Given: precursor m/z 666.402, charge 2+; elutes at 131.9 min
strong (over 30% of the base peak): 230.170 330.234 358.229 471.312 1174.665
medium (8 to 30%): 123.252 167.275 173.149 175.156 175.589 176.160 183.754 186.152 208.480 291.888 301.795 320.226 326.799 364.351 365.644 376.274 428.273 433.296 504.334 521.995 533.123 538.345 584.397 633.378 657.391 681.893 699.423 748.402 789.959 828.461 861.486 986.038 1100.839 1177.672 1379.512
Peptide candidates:
1. [TMT6plex]-QILDEAGK[TMT6plex] (high)
Mods: a TMT 6/10/11-plex tag on the N-terminus and a TMT 6/10/11-plex tag on K8
Calculated mass: 1330.7862 Da
Matched intensity: 60%
Cleavages seen: 7 of 7
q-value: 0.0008
Protein's organism: Oryctolagus cuniculus
Measured neutral mass: 1330.789 Da
Order not fixed by the main ion series: none
Fragment matches:
230.170 tag ion
358.229 b1
330.234 a1
471.312 b2
699.423 b4
861.486 y6
504.334 y3
633.378 y4
433.296 y2
748.402 y5
376.274 y1
828.461 b5
584.397 b3
657.391 p-H2O++

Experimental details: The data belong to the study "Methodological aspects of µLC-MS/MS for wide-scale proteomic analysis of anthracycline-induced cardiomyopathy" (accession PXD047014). Taxonomy: Oryctolagus cuniculus. Experimental condition: strain: New Zealand White; material: left ventricular myocardium; tmt channels: daunorubicin-treated and saline control, 3 animals each. Digestion enzyme: trypsin. MS/MS on Q Exactive, fragmentation by HCD.